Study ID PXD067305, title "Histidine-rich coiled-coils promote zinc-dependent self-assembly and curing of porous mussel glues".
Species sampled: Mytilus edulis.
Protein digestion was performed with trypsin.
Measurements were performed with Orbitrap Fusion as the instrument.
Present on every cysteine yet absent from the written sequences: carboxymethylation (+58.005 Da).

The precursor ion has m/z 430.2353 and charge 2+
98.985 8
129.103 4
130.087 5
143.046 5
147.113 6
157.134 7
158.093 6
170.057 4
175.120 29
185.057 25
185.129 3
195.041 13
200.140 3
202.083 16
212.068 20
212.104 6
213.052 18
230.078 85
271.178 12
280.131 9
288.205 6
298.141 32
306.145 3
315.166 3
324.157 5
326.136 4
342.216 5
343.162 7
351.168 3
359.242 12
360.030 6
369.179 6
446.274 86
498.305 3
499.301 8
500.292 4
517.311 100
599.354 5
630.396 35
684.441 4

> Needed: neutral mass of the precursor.
M = (m/z − 1.00728) × 2 = 858.456 Da.

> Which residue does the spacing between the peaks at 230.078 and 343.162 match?
Gap of 113.084 observed, consistent with residue mass 113.084 for leucine or isoleucine (L/I).

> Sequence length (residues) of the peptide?
8 amino acid residues.

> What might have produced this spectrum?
{"DNLASALR": 0.99}

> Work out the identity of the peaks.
[(157.134, "int(LA-CO)"), (158.093, "y1-NH3+"), (175.120, "y1+"), (185.129, "int(LA)"), (202.083, "a2+"), (212.068, "b2-H2O+"), (213.052, "b2-NH3+"), (230.078, "b2+"), (271.178, "y2-NH3+"), (288.205, "y2+"), (315.166, "a3+"), (326.136, "b3-NH3+"), (342.216, "y3-NH3+"), (343.162, "b3+"), (359.242, "y3+"), (446.274, "y4+"), (499.301, "y5-H2O+"), (517.311, "y5+"), (630.396, "y6+")]

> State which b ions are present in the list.
b2 and b3.

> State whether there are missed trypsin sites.
No site was missed.